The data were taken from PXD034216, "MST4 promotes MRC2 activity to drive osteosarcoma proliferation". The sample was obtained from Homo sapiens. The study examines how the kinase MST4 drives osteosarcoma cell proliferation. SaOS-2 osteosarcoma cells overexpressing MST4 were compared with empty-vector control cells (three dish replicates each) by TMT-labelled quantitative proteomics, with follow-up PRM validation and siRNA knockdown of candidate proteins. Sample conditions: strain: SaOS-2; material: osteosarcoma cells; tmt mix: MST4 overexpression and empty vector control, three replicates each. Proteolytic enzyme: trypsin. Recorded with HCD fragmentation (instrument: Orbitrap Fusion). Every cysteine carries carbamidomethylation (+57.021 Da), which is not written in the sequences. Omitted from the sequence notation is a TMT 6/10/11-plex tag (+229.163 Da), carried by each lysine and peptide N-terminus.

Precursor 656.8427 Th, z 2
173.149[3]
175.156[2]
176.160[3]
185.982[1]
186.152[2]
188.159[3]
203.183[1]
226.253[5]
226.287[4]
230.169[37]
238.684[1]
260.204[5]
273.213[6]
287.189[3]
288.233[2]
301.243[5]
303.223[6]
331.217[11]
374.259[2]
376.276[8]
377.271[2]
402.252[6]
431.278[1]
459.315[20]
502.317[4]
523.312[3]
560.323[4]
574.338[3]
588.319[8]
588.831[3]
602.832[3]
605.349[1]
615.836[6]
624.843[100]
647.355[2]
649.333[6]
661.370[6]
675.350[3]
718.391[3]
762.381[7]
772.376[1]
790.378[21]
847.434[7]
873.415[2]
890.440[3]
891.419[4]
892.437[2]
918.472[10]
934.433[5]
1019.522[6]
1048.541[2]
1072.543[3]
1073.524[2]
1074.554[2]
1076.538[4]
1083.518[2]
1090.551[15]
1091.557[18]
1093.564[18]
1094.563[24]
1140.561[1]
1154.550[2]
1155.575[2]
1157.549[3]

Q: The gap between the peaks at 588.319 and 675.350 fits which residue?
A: The difference is 87.031, which corresponds to serine (S), residue mass 87.032.

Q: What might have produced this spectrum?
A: TAGESDM[+15.9949]K
Certainty: almost certain

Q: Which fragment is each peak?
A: whole tag (230.17), a1 (303.22), b1 (331.22), a2 (374.26), y1 (376.28), b2 (402.25), a3 (431.28), y2-CH4SO (459.32), y2 (523.31), a4 (560.32), y3-CH4SO (574.34), b4 (588.32), precursor-CH4SO 2+ (624.84), a5 (647.36), y4-CH4SO (661.37), b5 (675.35), a6 (762.38), b6 (790.38), y6-CH4SO (847.43), b7-CH4SO (873.42), y7-CH4SO (918.47)

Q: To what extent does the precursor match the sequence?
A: Against the calculated m/z of 656.8446, the error is -2.9 ppm.